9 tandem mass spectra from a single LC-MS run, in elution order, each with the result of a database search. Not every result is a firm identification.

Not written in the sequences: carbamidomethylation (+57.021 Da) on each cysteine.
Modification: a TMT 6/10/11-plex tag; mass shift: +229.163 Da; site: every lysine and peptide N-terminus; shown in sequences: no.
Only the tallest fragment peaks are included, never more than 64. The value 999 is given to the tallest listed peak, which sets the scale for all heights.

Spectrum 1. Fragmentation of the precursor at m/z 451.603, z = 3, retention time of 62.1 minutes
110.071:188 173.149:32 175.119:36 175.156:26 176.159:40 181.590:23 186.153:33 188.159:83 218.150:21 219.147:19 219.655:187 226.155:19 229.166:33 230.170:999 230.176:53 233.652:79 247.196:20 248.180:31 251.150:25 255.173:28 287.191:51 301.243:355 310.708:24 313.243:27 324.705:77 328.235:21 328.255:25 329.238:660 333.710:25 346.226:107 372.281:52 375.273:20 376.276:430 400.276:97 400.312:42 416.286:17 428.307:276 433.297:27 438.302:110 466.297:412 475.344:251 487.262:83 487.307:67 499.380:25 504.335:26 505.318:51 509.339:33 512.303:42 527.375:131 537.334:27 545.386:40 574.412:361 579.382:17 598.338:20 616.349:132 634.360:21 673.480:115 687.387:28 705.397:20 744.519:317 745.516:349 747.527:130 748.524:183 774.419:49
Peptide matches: unidentified

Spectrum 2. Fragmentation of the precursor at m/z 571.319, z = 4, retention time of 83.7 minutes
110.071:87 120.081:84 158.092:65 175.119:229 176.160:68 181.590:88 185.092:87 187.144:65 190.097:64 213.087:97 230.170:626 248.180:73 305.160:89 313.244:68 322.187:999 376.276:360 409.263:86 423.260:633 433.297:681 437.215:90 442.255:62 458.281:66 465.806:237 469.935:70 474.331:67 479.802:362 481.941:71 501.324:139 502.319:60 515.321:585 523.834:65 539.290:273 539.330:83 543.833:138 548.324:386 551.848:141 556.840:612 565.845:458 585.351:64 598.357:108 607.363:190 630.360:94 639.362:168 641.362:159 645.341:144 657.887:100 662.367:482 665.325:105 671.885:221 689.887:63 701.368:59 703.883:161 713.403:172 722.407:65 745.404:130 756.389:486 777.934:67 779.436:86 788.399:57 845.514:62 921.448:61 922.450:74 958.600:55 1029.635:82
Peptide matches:
  KEEIATM(ox)ETINN(deam)GK (0.90)
Calculated monoisotopic mass: 2281.2444 Da; Backbone bonds with an ion: 10 of 13; Organism: Sus scrofa
Peak annotations:
* 230.170 = intact tag
* 376.276 = y1
* 423.260 = b3^2
* 433.297 = y2
* 479.802 = b4^2
* 515.321 = b5^2
* 548.324 = y3
* 556.840 = b6-H2O^2
* 565.845 = b6^2
* 630.360 = b7-H2O^2
* 639.362 = b7^2
* 645.341 = y4-NH3
* 662.367 = y4
* 703.883 = b8^2
* 745.404 = b9-H2O^2
* 845.514 = b3
* 958.600 = b4
* 1029.635 = b5

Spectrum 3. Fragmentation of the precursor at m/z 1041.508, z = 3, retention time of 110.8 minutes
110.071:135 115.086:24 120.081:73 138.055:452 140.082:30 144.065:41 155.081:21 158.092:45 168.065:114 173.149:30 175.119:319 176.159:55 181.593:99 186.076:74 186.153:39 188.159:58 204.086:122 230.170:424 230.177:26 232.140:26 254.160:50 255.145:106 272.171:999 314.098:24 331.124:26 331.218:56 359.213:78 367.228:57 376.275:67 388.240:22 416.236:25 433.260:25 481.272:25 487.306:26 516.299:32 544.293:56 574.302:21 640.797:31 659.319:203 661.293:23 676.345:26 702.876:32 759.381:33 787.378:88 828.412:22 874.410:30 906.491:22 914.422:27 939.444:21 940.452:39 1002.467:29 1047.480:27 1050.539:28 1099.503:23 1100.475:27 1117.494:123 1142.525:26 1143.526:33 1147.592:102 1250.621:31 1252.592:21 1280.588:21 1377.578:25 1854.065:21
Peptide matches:
  EGQDQSQDMELVETRPSGDGT(-h2o)FQK (0.45)
  EGQDQSQDMELVETRPSGD(-h2o)GTFQK (0.30)
  EGQDQSQDMELVETRPS(-h2o)GDGTFQK (0.10)
The fragments leave the site open.
Organism: Sus scrofa
Peak annotations (top candidate):
* 120.081 = immonium F
* 230.170 = intact tag
* 331.124 = internal-DQS
* 331.218 = a1
* 359.213 = b1
* 376.275 = y1
* 388.240 = a2
* 416.236 = b2
* 487.306 = y2-NH3
* 516.299 = a3
* 544.293 = b3
* 574.302 = y9^2
* 659.319 = b4
* 702.876 = y11^2
* 759.381 = a5
* 787.378 = b5
* 874.410 = b6
* 906.491 = y6
* 1002.467 = b7
* 1050.539 = y8
* 1100.475 = b8-NH3
* 1117.494 = b8
* 1147.592 = y9
* 1377.578 = b10

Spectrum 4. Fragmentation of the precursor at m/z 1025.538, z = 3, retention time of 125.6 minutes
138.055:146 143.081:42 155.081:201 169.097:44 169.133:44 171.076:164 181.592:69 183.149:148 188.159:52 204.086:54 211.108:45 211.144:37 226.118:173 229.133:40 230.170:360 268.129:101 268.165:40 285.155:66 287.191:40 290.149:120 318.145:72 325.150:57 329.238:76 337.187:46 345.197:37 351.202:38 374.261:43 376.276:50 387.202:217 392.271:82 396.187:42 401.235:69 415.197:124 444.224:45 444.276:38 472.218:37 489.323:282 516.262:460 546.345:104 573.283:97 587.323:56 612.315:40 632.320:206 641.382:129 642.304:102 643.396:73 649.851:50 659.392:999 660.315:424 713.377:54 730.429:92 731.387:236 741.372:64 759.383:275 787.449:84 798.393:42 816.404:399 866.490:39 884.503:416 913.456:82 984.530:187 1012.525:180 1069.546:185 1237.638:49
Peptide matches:
  GNDGSVGPVGPAGPIGSAGPP(ox)GFPGAP(ox)GP(ox)K (0.65)
  anything else (0.35)
Peak annotations:
* 143.081 = internal-P(ox)G-CO
* 155.081 = internal-GP
* 169.097 = internal-PA
* 171.076 = internal-P(ox)G
* 183.149 = internal-PI-CO
* 211.108 = internal-PP(ox)
* 211.144 = internal-PI
* 226.118 = internal-GPA
* 230.170 = intact tag
* 268.129 = internal-GPP(ox)
* 268.165 = internal-GPI
* 287.191 = b1
* 318.145 = internal-P(ox)GF
* 325.150 = internal-GPP(ox)G
* 351.202 = internal-PVGP
* 376.276 = y1
* 396.187 = internal-PGAP(ox)G
* 401.235 = b2
* 415.197 = internal-PP(ox)GF
* 472.218 = internal-P(ox)GFPG
* 489.323 = y2
* 516.262 = b3
* 546.345 = y3
* 573.283 = b4
* 632.320 = a5
* 641.382 = y4-H2O
* 642.304 = b5-H2O
* 649.851 = y11^2
* 659.392 = y4
* 660.315 = b5
* 730.429 = y5
* 731.387 = a6
* 741.372 = b6-H2O
* 759.383 = b6
* 787.449 = y6
* 798.393 = b7-H2O
* 816.404 = b7
* 884.503 = y7
* 913.456 = b8
* 984.530 = a9
* 1012.525 = b9
* 1069.546 = b10
* 1237.638 = b12

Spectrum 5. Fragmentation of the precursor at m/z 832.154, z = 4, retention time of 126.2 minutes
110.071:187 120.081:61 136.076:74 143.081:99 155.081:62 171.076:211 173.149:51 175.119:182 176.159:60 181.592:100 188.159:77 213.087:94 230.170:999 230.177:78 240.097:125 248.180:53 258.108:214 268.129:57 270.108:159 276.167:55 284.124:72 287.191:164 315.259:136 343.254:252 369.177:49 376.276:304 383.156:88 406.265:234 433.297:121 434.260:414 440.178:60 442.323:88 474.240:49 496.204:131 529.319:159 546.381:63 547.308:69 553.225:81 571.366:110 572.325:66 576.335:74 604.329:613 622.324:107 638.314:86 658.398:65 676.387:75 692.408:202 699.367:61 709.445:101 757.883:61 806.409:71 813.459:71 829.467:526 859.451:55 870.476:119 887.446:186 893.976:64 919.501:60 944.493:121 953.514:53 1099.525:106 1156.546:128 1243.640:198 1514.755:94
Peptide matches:
  GFP(ox)GP(ox)P(ox)GPDGLP(ox)GSMGPP(ox)GTP(ox)SVDHGFLVTR (0.60)
  GFP(ox)GP(ox)P(ox)GPDGLPGSM(ox)GPP(ox)GTP(ox)SVDHGFLVTR (0.10)
  anything else (0.30)
The fragments leave the site open.
Peak annotations (top candidate):
* 110.071 = immonium H
* 120.081 = immonium F
* 143.081 = internal-P(ox)G-CO
* 155.081 = internal-GP
* 171.076 = internal-P(ox)G
* 175.119 = y1
* 213.087 = internal-PD
* 230.170 = intact tag
* 240.097 = internal-P(ox)GS-H2O
* 258.108 = internal-P(ox)GS
* 268.129 = internal-P(ox)GP
* 270.108 = internal-GPD
* 276.167 = y2
* 284.124 = internal-P(ox)GP(ox)
* 287.191 = b1
* 369.177 = internal-PP(ox)GT
* 383.156 = internal-P(ox)GPD
* 406.265 = a2
* 434.260 = b2
* 440.178 = internal-P(ox)GPDG
* 496.204 = internal-P(ox)P(ox)GPD
* 547.308 = b3
* 553.225 = internal-P(ox)P(ox)GPDG
* 576.335 = a4
* 604.329 = b4
* 622.324 = y11^2
* 692.408 = y6
* 699.367 = b5-H2O
* 757.883 = y14^2
* 806.409 = y15^2
* 829.467 = y7
* 859.451 = a7
* 887.446 = b7
* 944.493 = y8
* 1099.525 = b9
* 1156.546 = b10
* 1243.640 = y11
* 1514.755 = y14

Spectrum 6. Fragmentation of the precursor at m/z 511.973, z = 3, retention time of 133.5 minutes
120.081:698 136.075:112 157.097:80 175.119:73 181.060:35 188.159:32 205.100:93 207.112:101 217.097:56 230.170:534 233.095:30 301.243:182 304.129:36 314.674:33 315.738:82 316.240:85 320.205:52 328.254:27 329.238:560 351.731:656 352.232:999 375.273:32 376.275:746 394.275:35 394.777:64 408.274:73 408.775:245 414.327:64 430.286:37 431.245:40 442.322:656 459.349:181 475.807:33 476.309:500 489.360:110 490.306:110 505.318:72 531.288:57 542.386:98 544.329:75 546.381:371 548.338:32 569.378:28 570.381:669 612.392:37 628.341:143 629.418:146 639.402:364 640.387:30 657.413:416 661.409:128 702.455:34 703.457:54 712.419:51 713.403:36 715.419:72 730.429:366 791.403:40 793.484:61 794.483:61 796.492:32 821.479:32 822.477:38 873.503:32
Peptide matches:
  VLQSFS(-h2o)DGLK (0.90)
Calculated monoisotopic mass: 1532.8968 Da; Backbone bonds with an ion: 9 of 9
Peak annotations:
* 120.081 = immonium F
* 217.097 = internal-FS(-h2o)
* 230.170 = intact tag
* 301.243 = a1
* 304.129 = internal-SFS(-h2o)
* 329.238 = b1
* 376.275 = y1
* 414.327 = a2
* 442.322 = b2
* 489.360 = y2
* 542.386 = a3
* 546.381 = y3
* 570.381 = b3
* 629.418 = a4
* 639.402 = b4-H2O
* 640.387 = b4-NH3
* 657.413 = b4
* 661.409 = y4
* 712.419 = y5-H2O
* 713.403 = y5-NH3
* 730.429 = y5
* 873.503 = b6

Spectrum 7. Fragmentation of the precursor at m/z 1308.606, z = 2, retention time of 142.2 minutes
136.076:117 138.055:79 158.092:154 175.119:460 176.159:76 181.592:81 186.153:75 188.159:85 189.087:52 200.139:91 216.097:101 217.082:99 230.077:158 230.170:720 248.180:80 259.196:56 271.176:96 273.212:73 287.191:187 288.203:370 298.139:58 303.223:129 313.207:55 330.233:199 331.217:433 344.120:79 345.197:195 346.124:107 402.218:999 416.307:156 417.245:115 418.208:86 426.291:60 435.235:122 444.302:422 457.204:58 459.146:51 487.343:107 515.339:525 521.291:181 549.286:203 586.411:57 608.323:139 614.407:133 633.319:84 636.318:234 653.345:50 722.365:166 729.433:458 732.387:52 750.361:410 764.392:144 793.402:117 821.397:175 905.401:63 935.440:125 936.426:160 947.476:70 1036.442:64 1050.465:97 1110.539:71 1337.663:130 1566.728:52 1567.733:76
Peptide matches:
  GDFSNANN(deam)NDNIYSQVSEELR (0.75)
  GDFSNAN(deam)NNDNIYSQVSEELR (0.25)
The fragments leave the site open.
Peak annotations (top candidate):
* 136.076 = immonium Y
* 158.092 = y1-NH3
* 175.119 = y1
* 189.087 = internal-SE-CO
* 216.097 = internal-SQ
* 217.082 = internal-SE
* 230.077 = internal-NN(deam)
* 230.170 = intact tag
* 259.196 = a1
* 271.176 = y2-NH3
* 287.191 = b1
* 288.203 = y2
* 344.120 = internal-NN(deam)N
* 346.124 = internal-SEE
* 402.218 = b2
* 417.245 = y3
* 457.204 = internal-NDNI
* 459.146 = internal-NN(deam)ND
* 521.291 = a3
* 549.286 = b3
* 608.323 = a4
* 633.319 = y5
* 636.318 = b4
* 722.365 = a5
* 732.387 = y6
* 750.361 = b5
* 793.402 = a6
* 821.397 = b6
* 935.440 = b7
* 947.476 = y8
* 1050.465 = b8
* 1110.539 = y9
* 1337.663 = y11
* 1566.728 = y13
* 1567.733 = y13 M+1

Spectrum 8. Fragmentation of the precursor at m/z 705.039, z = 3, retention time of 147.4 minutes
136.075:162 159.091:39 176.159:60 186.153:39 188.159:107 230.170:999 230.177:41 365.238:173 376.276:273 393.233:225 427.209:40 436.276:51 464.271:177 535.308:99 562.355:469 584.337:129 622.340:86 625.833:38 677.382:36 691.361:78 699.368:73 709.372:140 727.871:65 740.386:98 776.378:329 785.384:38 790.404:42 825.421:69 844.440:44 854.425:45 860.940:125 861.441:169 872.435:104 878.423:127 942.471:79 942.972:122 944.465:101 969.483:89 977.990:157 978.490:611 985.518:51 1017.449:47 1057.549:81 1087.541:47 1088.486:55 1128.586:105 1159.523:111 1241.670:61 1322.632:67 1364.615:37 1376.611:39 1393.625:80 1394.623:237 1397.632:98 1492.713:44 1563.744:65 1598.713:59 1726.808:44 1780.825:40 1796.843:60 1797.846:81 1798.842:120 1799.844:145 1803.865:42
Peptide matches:
  YAASSYLALSASDWK with a sodium ion in place of a proton (+21.982 Da); the site is not settled (0.90)
Peak annotations:
* 136.075 = immonium Y
* 159.091 = immonium W
* 230.170 = intact tag
* 365.238 = a1
* 376.276 = y1
* 393.233 = b1
* 436.276 = a2
* 464.271 = b2
* 535.308 = b3
* 562.355 = y2
* 622.340 = b4
* 691.361 = b5-H2O
* 699.368 = y3
* 709.372 = b5
* 825.421 = y13^2
* 844.440 = a6
* 854.425 = b6-H2O
* 860.940 = y14^2
* 861.441 = y14^2 M+1
* 872.435 = b6
* 944.465 = y6
* 985.518 = b7
* 1057.549 = y7
* 1128.586 = y8
* 1241.670 = y9

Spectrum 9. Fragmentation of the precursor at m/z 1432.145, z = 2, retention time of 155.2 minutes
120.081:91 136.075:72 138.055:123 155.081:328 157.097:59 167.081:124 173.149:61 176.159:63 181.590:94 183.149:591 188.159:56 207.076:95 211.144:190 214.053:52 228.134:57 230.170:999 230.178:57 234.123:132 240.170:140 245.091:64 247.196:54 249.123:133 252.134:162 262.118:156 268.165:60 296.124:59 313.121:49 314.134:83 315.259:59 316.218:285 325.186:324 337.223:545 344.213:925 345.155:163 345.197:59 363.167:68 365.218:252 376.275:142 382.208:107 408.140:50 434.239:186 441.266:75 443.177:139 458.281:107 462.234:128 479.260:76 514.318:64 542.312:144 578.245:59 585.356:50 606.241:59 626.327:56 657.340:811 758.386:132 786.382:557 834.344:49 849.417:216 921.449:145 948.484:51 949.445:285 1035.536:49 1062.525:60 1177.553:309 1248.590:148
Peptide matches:
  NPTDEYLDAMMNEAPGPINFTM(ox)F (0.50)
  NPTDEYLDAMMNEAP(ox)GPINFTMF (0.25)
  NPTDEYLDAM(ox)MNEAPGPINFTMF (0.05)
  NPTDEYLDAMM(ox)NEAPGPINFTMF (0.05)
The fragments leave the site open.
Peak annotations (top candidate):
* 120.081 = immonium F
* 136.075 = immonium Y
* 230.170 = intact tag
* 249.123 = y2-CH4SO
* 252.134 = internal-PGP
* 268.165 = internal-GPI
* 296.124 = internal-PTD-H2O
* 313.121 = y2
* 314.134 = internal-PTD
* 316.218 = a1
* 325.186 = internal-PIN
* 344.213 = b1
* 345.155 = internal-NFT-H2O
* 363.167 = internal-NFT
* 365.218 = internal-PGPI
* 382.208 = internal-GPIN
* 408.140 = internal-DEY
* 441.266 = b2
* 443.177 = internal-PTDE
* 479.260 = internal-PGPIN
* 514.318 = a3
* 542.312 = b3
* 606.241 = internal-PTDEY
* 626.327 = internal-PGPINF
* 657.340 = b4
* 758.386 = a5
* 786.382 = b5
* 921.449 = a6
* 949.445 = b6
* 1062.525 = b7
* 1177.553 = b8
* 1248.590 = b9

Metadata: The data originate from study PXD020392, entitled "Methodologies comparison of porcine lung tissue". This sample is of Sus scrofa domesticus origin. Sample details: material: lung tissue; tmt mix: control and hydrogen sulfide inhalation lung samples; fraction: fraction 4. Protease for the digest: trypsin. Tandem mass spectra were obtained on Orbitrap Fusion Lumos by means of HCD fragmentation.